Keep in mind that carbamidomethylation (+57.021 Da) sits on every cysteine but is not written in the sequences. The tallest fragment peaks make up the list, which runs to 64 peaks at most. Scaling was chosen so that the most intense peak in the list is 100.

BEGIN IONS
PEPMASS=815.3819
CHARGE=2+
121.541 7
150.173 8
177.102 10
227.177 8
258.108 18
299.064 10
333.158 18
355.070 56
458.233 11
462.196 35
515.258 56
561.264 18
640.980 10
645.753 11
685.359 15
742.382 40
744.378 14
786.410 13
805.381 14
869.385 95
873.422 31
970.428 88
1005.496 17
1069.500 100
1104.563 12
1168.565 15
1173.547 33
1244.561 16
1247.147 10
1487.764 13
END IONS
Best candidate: GFQEVVTPNM[Oxidation]YNSK 90%
Formula: C71H108N18O24S | Calculated mass: 1628.7505 Da | Mass error: -0.7 ppm | Explained intensity: 55% | Precursor neutral mass: 1628.749 Da
Annotated peaks: 177.102 a2, 258.108 internal-QE, 333.158 b3, 462.196 b4, 561.264 b5, 805.381 y7-CH4SO, 869.385 y7, 970.428 y8, 1005.496 y9-CH4SO, 1069.500 y9, 1104.563 y10-CH4SO, 1168.565 y10

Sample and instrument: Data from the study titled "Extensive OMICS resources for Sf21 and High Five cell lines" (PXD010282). Species in the dataset: Spodoptera frugiperda and Trichoplusia ni. Sample conditions: strain: High Five; material: cells; extract: tryptic peptides, high pH reversed-phase prefractionated; method: MaxQuant Andromeda peak list, HCD FTMS. The sample was digested using trypsin. Processing: isotope clusters collapsed and converted to charge 1; other peaks left as measured.